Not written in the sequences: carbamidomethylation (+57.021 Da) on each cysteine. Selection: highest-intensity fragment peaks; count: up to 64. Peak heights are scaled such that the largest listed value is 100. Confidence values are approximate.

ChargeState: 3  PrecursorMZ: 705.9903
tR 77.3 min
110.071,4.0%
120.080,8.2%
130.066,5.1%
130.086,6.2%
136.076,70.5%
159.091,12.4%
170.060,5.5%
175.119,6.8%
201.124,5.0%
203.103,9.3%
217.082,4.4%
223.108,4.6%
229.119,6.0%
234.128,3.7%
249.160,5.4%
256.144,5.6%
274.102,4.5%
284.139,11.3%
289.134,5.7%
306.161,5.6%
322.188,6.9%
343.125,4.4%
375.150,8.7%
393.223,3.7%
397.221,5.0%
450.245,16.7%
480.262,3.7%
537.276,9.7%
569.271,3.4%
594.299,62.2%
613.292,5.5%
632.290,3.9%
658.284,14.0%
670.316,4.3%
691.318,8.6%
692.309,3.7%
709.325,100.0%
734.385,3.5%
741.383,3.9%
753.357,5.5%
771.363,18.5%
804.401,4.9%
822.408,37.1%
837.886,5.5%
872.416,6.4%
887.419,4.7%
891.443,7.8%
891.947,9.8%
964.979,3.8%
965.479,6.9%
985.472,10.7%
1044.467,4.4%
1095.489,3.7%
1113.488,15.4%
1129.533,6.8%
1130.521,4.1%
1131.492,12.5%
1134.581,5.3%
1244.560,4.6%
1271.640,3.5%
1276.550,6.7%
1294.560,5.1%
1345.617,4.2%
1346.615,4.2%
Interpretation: TTGDPWLTDGSYLDGSGFAR - high
Elemental formula: C93H134N24O33
Theoretical neutral mass: 2114.9545 Da
Backbone bonds with an ion: 15 of 19
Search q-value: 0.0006
Taxon: Rattus norvegicus
Neutral mass: 2114.949 Da
Order taken from the database: G3-D4, P5-W6, F18-A19
Annotation:
110.071,4.0% [n/a]
120.080,8.2% [immonium F]
130.066,5.1% [n/a]
130.086,6.2% [n/a]
136.076,70.5% [immonium Y]
159.091,12.4% [immonium W]
170.060,5.5% [n/a]
175.119,6.8% [y1]
201.124,5.0% [LD-CO internal]
203.103,9.3% [b2]
217.082,4.4% [TD internal]
223.108,4.6% [n/a]
229.119,6.0% [LD internal]
234.128,3.7% [n/a]
249.160,5.4% [n/a]
256.144,5.6% [PW-CO internal]
274.102,4.5% [TGD internal]
284.139,11.3% [PW internal]
289.134,5.7% [n/a]
306.161,5.6% [n/a]
322.188,6.9% [n/a]
343.125,4.4% [n/a]
375.150,8.7% [b4]
393.223,3.7% [y3]
397.221,5.0% [PWL internal]
450.245,16.7% [y4]
480.262,3.7% [n/a]
537.276,9.7% [y5]
569.271,3.4% [n/a]
594.299,62.2% [y6]
613.292,5.5% [n/a]
632.290,3.9% [n/a]
658.284,14.0% [b6]
670.316,4.3% [PWLTDG internal]
691.318,8.6% [y7-H2O]
692.309,3.7% [n/a]
709.325,100.0% [y7]
734.385,3.5% [n/a]
741.383,3.9% [n/a]
753.357,5.5% [b7-H2O]
771.363,18.5% [b7]
804.401,4.9% [y8-H2O]
822.408,37.1% [y8]
837.886,5.5% [n/a]
872.416,6.4% [b8]
887.419,4.7% [n/a]
891.443,7.8% [n/a]
891.947,9.8% [n/a]
964.979,3.8% [n/a]
965.479,6.9% [n/a]
985.472,10.7% [y9]
1044.467,4.4% [b10]
1095.489,3.7% [n/a]
1113.488,15.4% [b11-H2O]
1129.533,6.8% [y11]
1130.521,4.1% [n/a]
1131.492,12.5% [b11]
1134.581,5.3% [n/a]
1244.560,4.6% [y12]
1271.640,3.5% [n/a]
1276.550,6.7% [b12-H2O]
1294.560,5.1% [b12]
1345.617,4.2% [y13]
1346.615,4.2% [y13+i]

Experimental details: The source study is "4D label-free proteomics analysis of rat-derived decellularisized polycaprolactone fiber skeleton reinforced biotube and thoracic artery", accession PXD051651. Organism(s): Rattus norvegicus. Experimental condition: material: decellularized polycaprolactone fiber reinforced biotube. Peptides were generated by digestion with trypsin. Measured on Orbitrap Fusion (HCD).